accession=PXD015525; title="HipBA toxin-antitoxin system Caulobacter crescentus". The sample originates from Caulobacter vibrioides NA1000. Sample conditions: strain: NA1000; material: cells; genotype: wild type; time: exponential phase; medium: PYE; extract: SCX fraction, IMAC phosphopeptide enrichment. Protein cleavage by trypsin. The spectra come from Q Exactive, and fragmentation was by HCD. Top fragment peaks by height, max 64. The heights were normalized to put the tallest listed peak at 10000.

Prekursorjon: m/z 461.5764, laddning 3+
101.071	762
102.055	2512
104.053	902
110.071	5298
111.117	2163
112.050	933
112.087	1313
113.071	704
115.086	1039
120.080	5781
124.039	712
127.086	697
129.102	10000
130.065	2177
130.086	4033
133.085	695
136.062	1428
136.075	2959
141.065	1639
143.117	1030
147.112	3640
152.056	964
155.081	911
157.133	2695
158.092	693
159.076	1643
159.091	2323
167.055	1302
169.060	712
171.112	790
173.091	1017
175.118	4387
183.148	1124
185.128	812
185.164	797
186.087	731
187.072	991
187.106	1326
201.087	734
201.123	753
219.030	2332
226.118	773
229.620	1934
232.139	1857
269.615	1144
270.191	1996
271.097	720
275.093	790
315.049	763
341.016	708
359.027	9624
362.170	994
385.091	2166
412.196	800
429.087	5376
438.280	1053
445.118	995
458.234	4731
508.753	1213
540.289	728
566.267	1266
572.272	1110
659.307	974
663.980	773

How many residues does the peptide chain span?
13 residues.

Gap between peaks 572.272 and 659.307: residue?
The match is serine (S): gap 87.035, residue mass 87.032.

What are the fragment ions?
102.055 imm E | 112.087 imm R-NH3 | 157.133 a2 | 158.092 y1-NH3 | 159.091 imm W | 175.118 y1 | 185.128 b2 | 229.620 y4++ | 232.139 y2 | 458.234 y4 | 572.272 y5 | 659.307 y6

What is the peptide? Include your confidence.
ALKPGAWSNPEGR
Conf.: 99%

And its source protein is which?
Aminopeptidase N (CCNA_02281, A0A0H3C9F4), residues 107 to 119.

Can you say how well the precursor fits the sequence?
The calculated value is m/z 461.5774, and the resulting error is -2.1 ppm.

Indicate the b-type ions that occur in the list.
b2.